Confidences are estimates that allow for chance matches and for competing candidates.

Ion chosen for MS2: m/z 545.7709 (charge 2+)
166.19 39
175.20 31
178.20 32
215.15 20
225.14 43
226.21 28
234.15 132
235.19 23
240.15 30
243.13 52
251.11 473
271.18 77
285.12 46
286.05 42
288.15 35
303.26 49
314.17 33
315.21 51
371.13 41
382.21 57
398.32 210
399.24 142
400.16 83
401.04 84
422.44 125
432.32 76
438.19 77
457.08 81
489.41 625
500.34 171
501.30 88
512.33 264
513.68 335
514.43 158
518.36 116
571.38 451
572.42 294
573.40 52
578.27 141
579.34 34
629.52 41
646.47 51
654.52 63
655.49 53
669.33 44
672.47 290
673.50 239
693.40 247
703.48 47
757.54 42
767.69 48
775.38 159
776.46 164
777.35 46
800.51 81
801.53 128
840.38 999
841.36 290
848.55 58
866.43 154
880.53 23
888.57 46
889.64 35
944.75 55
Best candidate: IHFDGVM[+15.9949]QK - confident
Mods: oxidation on M7 | Chemical formula: C48H75N13O14S | Precursor mass error: -0.4 ppm | Explained intensity: 38% | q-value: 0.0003 | Protein's organism: Bacillus subtilis
What each peak is: y7 at 840.38; y8(2+) at 489.41; b2 at 251.11; y7 M+1 at 841.36; y6 at 693.40; b3 at 398.32; y5 at 578.27; y3 at 422.44; b6 at 669.33; y5 M+1 at 579.34

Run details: Material from Bacillus subtilis subsp. subtilis str. 168 was analysed. Sample details: strain: 168; material: cells; medium: LB; extract: anti-FLAG affinity pull-down, in-gel tryptic digest. For digestion, trypsin was used. MS instrument: Q Exactive Plus. Low-resolution MS/MS; allow 0.5 m/z on fragment masses.